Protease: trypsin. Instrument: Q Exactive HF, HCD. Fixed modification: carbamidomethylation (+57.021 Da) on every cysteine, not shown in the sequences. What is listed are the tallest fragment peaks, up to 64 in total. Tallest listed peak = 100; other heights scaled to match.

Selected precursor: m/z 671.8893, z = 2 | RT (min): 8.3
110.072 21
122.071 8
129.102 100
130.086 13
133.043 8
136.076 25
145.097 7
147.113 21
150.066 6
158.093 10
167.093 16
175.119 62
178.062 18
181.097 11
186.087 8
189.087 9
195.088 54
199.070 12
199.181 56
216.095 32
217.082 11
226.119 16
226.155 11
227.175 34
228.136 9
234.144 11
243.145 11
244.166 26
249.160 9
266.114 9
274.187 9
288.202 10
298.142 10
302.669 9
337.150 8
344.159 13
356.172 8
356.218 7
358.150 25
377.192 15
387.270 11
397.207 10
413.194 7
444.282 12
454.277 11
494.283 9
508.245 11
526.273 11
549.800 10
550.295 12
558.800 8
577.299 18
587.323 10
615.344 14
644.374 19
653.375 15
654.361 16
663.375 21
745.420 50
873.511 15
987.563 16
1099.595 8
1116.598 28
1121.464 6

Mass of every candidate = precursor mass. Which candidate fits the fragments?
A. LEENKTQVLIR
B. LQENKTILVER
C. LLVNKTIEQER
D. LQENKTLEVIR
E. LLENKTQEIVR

Chosen: E (LLENKTQEIVR).

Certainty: confident
Fragment ions:
mz,ion
175.119,y1
199.181,a2
745.420,y6
227.175,b2
1116.598,y9
663.375,precursor-NH3^2
644.374,y5
987.563,y8
873.511,y7
615.344,y10^2
550.295,y9-NH3^2
387.270,y3
158.093,y1-NH3
549.800,y9-H2O^2
274.187,y2
494.283,y8^2
558.800,y9^2
356.218,b3